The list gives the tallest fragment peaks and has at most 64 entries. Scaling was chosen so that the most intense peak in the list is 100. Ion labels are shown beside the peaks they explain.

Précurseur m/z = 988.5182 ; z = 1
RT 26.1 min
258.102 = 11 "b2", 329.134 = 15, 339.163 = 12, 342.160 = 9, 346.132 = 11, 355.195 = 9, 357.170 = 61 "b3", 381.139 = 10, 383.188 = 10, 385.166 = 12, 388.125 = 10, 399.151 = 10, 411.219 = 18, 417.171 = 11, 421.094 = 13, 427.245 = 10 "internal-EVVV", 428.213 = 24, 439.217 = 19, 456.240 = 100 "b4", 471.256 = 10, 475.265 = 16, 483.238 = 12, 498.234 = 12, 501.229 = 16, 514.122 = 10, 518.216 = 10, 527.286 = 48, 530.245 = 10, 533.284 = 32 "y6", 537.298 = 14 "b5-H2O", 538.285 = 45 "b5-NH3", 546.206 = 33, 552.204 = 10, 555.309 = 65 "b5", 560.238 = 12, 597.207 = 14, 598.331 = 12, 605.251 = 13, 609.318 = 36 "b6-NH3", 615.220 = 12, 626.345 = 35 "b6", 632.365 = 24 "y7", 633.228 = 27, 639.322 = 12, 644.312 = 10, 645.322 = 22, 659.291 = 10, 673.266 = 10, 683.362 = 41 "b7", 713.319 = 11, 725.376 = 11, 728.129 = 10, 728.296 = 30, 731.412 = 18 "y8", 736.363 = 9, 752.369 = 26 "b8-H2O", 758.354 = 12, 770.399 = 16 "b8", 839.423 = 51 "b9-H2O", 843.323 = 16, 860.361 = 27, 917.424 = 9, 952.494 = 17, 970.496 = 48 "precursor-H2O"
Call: QEVVVAGSSL (secure, 99%)
Mods: none | Calculated monoisotopic mass: 987.5237 Da | Mass error: -12.9 ppm | Backbone bonds with an ion: 7 of 9 | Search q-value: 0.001 | Protein's organism: Homo sapiens | Precursor neutral mass: 987.511 Da

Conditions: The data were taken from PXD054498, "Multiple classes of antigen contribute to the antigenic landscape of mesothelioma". The origin of the sample is Homo sapiens. The sample: material: pleural effusion cells; clinical group: epithelioid malignant pleural mesothelioma; extract: HLA class I peptides (W6/32 immunoprecipitation). These are peptides measured without any protease digest. Spectrometer: Bruker Daltonics timsTOF series.